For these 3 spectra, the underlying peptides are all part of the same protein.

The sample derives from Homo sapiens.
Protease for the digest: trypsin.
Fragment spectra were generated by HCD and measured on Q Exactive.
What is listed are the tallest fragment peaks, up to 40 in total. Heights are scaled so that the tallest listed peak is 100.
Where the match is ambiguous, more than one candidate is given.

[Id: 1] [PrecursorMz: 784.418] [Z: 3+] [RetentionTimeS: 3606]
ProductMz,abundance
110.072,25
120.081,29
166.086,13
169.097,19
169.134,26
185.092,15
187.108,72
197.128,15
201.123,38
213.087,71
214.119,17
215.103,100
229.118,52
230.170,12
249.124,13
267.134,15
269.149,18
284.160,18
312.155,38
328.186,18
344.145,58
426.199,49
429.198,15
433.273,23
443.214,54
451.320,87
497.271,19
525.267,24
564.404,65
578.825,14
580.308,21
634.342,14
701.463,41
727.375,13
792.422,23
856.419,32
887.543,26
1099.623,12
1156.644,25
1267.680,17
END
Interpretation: VDIDVPDVDVQGPDWHLK(tmtpro)
Posterior probability: 90%
Interpreted peaks:
215.103	b2
451.320	y1
187.108	a2
213.087	internal PD
564.404	y2
344.145	internal DID
443.214	b4
229.118	internal DI
701.463	y3
312.155	internal DVP
201.123	internal DI-CO
169.134	internal VP-CO
887.543	y4
1156.644	y7
110.072	imm(H)
328.186	b3
1267.680	y8-NH3
429.198	internal DVDV
197.128	internal VP
185.092	internal PD-CO
578.825	y7++
634.342	y8-NH3++
1099.623	y6

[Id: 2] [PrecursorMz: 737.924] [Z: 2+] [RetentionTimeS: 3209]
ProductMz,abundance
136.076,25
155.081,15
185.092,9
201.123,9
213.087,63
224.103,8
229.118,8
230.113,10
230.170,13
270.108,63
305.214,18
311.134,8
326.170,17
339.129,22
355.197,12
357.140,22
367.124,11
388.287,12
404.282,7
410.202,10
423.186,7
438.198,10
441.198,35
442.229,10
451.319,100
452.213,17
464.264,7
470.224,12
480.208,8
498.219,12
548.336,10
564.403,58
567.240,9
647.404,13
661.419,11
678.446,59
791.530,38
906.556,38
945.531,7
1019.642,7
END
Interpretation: VSGPDLDLNLK(tmtpro)
Posterior probability: 99%
Interpreted peaks:
451.319	y1
270.108	internal GPD
678.446	y3
564.403	y2
906.556	y5
791.530	y4
441.198	internal PDLD
357.140	internal SGPD
305.214	whole tag
326.170	internal PDL
661.419	y3-NH3
438.198	b5-H2O
1019.642	y6

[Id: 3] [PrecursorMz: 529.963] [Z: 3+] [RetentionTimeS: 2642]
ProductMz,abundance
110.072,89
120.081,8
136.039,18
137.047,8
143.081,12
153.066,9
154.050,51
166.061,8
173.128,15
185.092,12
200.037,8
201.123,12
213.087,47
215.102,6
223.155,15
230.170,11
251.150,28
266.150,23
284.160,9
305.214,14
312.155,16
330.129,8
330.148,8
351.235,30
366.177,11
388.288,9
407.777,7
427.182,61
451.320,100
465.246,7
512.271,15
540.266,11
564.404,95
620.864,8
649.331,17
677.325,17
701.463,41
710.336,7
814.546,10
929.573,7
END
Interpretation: ISM(ox)PDVDLHLK(tmtpro)
Posterior probability: 99%
Interpreted peaks:
451.320	y1
564.404	y2
110.072	imm(H)
427.182	internal PDVD
213.087	internal PD
701.463	y3
351.235	y3++
251.150	internal LH
677.325	internal PDVDLH
312.155	internal PDV
223.155	internal LH-CO
173.128	a2
305.214	whole tag
185.092	internal PD-CO
201.123	b2
366.177	internal DLH
540.266	internal PDVDL
814.546	y4
284.160	b3-CH4SO
620.864	y8++
330.129	internal DVD
330.148	b3-H2O
710.336	b7-CH4SO
929.573	y5
407.777	y4++
465.246	internal VDLH
215.102	internal DV

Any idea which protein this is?
Neuroblast differentiation-associated protein AHNAK (AHNAK, Q09666).